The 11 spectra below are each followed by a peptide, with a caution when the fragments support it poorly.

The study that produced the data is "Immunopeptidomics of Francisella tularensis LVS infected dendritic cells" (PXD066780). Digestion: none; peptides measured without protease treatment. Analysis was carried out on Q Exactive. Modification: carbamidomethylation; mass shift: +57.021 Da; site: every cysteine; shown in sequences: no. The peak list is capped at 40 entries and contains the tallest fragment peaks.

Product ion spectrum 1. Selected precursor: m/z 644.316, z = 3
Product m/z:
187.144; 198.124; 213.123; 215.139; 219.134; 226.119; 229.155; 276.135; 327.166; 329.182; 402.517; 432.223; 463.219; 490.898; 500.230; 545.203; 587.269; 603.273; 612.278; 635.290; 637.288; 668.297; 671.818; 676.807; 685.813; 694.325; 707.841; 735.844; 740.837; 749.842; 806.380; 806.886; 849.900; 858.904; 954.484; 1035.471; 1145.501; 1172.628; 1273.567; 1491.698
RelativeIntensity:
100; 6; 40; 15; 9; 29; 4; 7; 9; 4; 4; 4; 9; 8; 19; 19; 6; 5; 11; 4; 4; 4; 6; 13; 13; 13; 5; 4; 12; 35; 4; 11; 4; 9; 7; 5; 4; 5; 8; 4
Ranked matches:
* TVQEEGDRDDKQPISTL	strong
Peaks accounted for:
b13^2	749.842
y2-H2O	215.139
b13-H2O^2	740.837
b11	1273.567
b5	587.269
y10	1172.628
b11^2	637.288
b15^2	849.900
b3	329.182
b14^2	806.380

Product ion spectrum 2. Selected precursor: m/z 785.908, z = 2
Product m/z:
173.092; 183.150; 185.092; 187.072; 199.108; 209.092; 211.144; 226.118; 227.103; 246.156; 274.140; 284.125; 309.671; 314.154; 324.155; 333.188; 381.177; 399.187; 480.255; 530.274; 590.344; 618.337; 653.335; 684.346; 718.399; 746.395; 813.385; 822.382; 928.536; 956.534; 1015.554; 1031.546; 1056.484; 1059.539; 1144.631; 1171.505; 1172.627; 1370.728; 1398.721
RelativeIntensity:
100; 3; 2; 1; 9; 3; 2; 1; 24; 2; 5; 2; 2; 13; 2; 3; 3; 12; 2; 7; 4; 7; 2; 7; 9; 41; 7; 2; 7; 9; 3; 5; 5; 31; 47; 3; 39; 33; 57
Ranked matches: not identified

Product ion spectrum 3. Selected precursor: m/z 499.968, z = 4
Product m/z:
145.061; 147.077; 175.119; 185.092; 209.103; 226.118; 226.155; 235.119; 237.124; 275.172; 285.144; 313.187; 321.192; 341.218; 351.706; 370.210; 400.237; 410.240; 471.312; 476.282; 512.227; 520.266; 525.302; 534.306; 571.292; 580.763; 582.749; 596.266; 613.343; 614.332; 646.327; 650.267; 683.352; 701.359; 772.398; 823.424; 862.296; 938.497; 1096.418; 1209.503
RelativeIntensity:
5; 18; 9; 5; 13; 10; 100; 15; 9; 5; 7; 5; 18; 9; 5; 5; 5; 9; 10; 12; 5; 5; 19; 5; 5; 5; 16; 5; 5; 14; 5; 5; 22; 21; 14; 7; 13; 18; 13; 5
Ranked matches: unknown

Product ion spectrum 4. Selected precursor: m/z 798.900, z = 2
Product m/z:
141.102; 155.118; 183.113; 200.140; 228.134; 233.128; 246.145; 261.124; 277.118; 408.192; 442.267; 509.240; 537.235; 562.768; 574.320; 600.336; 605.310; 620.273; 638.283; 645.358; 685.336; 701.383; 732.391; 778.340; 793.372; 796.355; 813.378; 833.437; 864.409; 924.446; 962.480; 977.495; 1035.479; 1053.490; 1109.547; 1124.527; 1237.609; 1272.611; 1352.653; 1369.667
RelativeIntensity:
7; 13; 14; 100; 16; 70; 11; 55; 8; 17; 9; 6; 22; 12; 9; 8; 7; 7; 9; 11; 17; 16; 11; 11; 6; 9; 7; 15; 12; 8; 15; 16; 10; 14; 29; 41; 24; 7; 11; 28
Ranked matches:
* NIPYFETSAKEAIN	very strong
Peaks accounted for:
a2	200.140
y10	1109.547
y12	1369.667
PYFE internal	537.235
PYF internal	408.192
y12^2	685.336
b2	228.134
y8	833.437
y9	962.480
y6	645.358
y7	732.391
y2	246.145
PYFET internal	638.283
KEAI internal	442.267
y5	574.320
y11	1272.611

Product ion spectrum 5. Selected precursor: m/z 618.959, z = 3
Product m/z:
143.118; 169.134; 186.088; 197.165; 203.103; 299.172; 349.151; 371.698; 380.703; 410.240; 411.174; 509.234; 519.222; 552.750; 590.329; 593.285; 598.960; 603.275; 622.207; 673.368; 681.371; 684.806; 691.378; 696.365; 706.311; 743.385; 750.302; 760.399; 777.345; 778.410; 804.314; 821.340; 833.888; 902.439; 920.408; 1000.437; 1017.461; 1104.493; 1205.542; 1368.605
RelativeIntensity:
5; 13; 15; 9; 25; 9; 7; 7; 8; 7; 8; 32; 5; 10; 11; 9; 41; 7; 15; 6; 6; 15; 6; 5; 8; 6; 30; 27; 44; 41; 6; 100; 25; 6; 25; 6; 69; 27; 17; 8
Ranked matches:
* DPSSWTFPVTSICGIST	weak
Peaks accounted for:
b7	821.340
b9	1017.461
b11	1205.542
y5-H2O	519.222

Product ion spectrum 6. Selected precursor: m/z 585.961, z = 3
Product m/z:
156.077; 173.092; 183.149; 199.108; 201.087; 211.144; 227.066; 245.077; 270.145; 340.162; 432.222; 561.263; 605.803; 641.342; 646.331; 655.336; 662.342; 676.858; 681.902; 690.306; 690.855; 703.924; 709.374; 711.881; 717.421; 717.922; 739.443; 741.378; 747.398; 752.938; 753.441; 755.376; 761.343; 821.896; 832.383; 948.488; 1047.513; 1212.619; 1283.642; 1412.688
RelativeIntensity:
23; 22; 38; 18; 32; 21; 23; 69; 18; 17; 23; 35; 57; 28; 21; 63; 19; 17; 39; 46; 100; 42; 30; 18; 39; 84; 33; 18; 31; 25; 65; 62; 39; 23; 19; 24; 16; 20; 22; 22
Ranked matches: none found

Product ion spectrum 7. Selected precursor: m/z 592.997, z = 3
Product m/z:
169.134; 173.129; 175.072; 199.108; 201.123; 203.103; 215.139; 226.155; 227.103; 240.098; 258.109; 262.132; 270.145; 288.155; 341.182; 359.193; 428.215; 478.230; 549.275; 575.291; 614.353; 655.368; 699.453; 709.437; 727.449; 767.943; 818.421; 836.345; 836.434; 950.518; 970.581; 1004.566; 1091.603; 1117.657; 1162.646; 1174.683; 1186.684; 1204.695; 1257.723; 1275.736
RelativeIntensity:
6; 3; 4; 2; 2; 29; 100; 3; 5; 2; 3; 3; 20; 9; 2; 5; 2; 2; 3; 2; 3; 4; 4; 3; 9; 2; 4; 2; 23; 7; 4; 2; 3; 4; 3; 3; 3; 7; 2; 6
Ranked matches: unidentified

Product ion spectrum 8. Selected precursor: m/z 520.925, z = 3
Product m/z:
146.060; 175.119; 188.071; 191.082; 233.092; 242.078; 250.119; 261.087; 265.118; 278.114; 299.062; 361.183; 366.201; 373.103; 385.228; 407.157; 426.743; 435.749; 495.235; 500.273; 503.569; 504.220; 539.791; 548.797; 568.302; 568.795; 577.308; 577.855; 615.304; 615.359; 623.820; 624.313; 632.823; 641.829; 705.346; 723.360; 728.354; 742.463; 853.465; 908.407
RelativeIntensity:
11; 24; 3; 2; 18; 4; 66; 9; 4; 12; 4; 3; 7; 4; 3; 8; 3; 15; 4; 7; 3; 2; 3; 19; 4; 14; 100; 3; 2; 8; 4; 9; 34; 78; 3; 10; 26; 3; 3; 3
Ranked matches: no confident match

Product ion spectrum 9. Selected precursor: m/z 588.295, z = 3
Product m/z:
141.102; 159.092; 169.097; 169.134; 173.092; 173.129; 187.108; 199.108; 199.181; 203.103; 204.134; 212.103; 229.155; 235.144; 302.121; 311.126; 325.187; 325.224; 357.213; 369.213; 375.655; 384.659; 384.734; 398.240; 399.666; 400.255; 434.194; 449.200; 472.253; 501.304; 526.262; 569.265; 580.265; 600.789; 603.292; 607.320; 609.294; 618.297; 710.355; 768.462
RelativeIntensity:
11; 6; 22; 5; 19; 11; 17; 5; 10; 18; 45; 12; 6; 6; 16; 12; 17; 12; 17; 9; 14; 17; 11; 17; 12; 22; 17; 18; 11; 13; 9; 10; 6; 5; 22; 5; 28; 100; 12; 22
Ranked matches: none found

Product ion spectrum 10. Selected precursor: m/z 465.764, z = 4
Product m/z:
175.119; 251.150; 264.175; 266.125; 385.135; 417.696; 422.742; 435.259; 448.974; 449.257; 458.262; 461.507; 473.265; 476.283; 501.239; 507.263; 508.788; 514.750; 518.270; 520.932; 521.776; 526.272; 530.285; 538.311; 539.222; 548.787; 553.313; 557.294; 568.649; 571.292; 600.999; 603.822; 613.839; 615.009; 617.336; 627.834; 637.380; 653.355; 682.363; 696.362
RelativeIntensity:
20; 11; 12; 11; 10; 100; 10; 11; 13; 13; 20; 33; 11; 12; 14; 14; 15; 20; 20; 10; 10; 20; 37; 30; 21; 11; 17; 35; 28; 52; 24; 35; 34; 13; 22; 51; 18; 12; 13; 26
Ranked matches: none found

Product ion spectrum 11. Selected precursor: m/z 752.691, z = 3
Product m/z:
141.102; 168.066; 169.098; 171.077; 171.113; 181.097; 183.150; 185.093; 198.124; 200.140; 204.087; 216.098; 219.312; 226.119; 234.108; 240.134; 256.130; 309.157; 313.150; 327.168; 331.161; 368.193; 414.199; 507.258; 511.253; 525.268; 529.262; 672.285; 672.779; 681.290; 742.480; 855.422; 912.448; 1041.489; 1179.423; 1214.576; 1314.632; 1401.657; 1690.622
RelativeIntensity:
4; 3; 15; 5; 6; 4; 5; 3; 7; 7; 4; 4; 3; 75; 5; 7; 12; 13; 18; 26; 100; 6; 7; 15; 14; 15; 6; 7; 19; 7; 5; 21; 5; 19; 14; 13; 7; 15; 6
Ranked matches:
* AKPAAQSEEETATSPAASPTPQS	strong
Peaks accounted for:
y3	331.161
PQ internal	226.119
TPQ internal	327.168
y9	855.422
b10	1041.489
y3-H2O	313.150
b14	1401.657
PA internal	169.098
PAASPT internal	525.268
y5-H2O	511.253
TPQ-H2O internal	309.157
SPA internal	256.130
PAA internal	240.134
y4-H2O	414.199
PQ-CO internal	198.124
b13	1314.632
b2	200.140
y5	529.262
PAAQ internal	368.193
b9	912.448
y2	234.108
y2-H2O	216.098
PA-CO internal	141.102
SP internal	185.093